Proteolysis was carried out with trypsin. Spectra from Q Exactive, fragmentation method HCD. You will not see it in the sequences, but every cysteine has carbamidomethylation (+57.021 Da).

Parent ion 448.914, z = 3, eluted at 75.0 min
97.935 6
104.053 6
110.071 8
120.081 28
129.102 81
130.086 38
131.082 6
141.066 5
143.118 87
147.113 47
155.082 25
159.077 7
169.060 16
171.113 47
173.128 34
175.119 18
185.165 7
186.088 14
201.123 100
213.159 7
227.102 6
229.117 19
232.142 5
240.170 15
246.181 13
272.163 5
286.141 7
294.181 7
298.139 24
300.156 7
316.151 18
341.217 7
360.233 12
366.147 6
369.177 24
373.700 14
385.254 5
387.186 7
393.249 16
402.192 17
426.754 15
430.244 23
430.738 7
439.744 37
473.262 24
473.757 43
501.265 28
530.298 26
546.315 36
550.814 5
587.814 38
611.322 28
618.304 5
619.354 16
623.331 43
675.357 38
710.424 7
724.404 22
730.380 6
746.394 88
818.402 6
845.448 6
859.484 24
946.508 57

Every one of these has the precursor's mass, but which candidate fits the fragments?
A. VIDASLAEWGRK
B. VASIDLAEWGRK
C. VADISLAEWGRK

C, that is, VADISLAEWGRK. A count of matched b and y ions gives 12 for A, 11 for B and 15 for C.

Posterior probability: 0.99
Peak annotations: 147.11 is y(1) | 360.23 is y(3) | 546.32 is y(4) | 675.36 is y(5) | 746.39 is y(6) | 373.70 is y(6)++ | 859.48 is y(7) | 430.24 is y(7)++ | 946.51 is y(8) | 473.76 is y(8)++ | 530.30 is y(9)++ | 587.81 is y(10)++ | 623.33 is y(11)++ | 171.11 is b(2) | 286.14 is b(3) | 129.10 is y(1)-H2O | 130.09 is y(1)-NH3 | 143.12 is a(2) | 173.13 is IS-CO internal | 201.12 is IS internal | 229.12 is DI internal | 298.14 is DIS-H2O internal | 300.16 is ADI internal | 316.15 is DIS internal | 387.19 is ADIS internal